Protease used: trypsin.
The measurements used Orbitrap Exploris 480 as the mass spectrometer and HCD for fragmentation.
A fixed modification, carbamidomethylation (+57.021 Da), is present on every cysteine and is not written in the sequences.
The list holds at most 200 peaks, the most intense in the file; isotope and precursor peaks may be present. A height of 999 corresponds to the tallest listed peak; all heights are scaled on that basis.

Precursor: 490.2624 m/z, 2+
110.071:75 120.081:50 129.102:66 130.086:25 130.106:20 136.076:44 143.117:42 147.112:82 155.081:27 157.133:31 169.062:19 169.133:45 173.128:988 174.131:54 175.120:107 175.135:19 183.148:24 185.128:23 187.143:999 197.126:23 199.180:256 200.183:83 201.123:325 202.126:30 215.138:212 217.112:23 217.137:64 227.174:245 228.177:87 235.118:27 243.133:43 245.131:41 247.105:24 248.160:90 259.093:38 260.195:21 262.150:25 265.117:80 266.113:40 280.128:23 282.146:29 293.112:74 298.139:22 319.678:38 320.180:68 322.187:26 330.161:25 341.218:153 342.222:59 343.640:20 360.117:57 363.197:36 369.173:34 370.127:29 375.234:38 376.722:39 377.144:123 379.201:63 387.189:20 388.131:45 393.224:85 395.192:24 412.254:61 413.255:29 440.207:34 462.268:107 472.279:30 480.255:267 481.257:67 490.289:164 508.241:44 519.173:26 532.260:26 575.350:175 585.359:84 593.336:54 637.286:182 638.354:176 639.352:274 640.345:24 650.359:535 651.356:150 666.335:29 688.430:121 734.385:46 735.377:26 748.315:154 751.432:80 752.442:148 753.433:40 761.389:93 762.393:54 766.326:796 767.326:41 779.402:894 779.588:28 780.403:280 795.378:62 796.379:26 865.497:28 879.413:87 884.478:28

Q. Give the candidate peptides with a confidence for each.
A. SLEGLSAFR
Probability: 99%
Could also be: none

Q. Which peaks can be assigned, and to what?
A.
- 175.120: y1
- 322.187: y2
- 393.224: y3
- 480.255: y4
- 593.336: y5
- 650.359: y6
- 779.402: y7
- 201.123: b2
- 330.161: b3
- 387.189: b4
- 761.389: y7-H2O
- 369.173: b4-H2O
- 173.128: a2
- 120.081: imm. F
- 174.131: a2 isotope
- 202.126: b2 isotope
- 481.257: y4 isotope
- 651.356: y6 isotope
- 762.393: y7-H2O isotope
- 780.403: y7 isotope

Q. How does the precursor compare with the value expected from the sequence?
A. The deviation from the calculated m/z of 490.2640 is -3.3 ppm.

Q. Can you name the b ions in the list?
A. b2, b3 and b4.